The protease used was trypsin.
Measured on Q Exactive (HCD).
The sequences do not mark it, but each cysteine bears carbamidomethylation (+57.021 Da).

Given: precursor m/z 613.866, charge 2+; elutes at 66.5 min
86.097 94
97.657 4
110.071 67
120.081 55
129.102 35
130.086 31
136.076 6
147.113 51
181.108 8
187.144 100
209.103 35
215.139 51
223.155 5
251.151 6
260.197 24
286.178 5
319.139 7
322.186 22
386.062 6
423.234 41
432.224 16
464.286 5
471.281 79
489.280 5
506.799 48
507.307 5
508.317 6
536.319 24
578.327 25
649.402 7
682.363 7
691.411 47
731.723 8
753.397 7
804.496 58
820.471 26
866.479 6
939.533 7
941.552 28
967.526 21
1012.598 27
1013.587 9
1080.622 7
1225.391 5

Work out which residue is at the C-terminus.
K, that is, lysine.

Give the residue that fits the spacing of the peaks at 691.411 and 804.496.
The gap is 113.085, which matches leucine or isoleucine (L/I), residue mass 113.084.

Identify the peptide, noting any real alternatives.
TLAHLINGFIK (confidence 0.99)

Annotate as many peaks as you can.
y(1) = 147.113 | y(2) = 260.197 | y(4) = 464.286 | y(5) = 578.327 | y(6) = 691.411 | y(7) = 804.496 | y(8) = 941.552 | y(8)++ = 471.281 | y(9) = 1012.598 | y(9)++ = 506.799 | b(2) = 215.139 | b(3) = 286.178 | b(4) = 423.234 | b(5) = 536.319 | b(6) = 649.402 | b(8) = 820.471 | b(9) = 967.526 | b(10) = 1080.622 | y(1)-H2O = 129.102 | y(1)-NH3 = 130.086 | a(2) = 187.144 | internal AH-CO = 181.108 | internal AH = 209.103 | internal HL-CO = 223.155 | internal HL = 251.151 | internal NGF = 319.139 | internal LAH = 322.186 | internal INGF = 432.224 | imm(L/I) = 86.097 | imm(H) = 110.071 | imm(F) = 120.081

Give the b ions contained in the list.
b2, b3, b4, b5, b6, b8, b9 and b10.